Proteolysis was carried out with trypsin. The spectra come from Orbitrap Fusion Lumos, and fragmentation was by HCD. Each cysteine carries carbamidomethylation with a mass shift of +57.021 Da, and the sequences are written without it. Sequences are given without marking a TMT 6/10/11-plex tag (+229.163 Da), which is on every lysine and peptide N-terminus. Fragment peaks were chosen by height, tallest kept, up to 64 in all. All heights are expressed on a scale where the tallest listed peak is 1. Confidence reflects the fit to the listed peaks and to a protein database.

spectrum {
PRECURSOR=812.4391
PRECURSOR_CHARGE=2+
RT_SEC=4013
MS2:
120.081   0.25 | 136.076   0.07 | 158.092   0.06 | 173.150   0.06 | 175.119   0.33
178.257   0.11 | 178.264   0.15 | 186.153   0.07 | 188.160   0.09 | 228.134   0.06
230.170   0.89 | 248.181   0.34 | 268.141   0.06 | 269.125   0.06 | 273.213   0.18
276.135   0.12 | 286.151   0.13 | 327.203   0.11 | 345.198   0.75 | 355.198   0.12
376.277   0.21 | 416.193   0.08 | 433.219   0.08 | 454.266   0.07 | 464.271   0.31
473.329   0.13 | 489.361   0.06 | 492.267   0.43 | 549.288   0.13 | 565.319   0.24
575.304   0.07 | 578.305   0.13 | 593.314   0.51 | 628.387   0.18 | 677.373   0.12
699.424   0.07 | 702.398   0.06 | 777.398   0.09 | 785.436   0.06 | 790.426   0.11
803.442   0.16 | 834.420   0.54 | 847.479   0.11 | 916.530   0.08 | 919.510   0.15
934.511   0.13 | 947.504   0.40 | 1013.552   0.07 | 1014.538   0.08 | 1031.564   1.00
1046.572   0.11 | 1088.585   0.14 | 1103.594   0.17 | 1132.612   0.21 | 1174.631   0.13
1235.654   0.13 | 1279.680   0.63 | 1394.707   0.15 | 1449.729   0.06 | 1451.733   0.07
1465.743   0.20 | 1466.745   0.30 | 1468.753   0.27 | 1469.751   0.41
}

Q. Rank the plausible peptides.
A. DFTPSGIVGAFQR
Confidence: 0.99

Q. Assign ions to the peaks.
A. 1031.564 [y10], 230.170 [cleaved tag], 345.198 [b1], 1279.680 [y12], 834.420 [b6], 593.314 [b3], 492.267 [b2], 947.504 [b7], 175.119 [y1], 464.271 [a2], 120.081 [immonium F], 565.319 [a3], 1132.612 [y11], 1103.594 [b9], 919.510 [a7], 1174.631 [b10], 286.151 [y2-NH3], 578.305 [y5], 934.511 [y9], 276.135 [FQ internal], 677.373 [y6], 355.198 [PSGI internal], 327.203 [GIVG internal], 847.479 [y8], 1046.572 [b8], 777.398 [b5], 433.219 [y3-NH3], 1014.538 [y10-NH3], 1013.552 [y10-H2O], 575.304 [b3-H2O], 454.266 [PSGIV internal], 158.092 [y1-NH3], 228.134 [VGA internal]

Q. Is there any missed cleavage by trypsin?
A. None were missed.

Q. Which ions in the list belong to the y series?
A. y1, y5, y6, y8, y9, y10, y11 and y12.

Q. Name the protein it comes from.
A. ATP synthase F(0) complex subunit f, mitochondrial (I79_017884, G3I383), residues 99 to 111 (other genes whose proteins hold it: 1).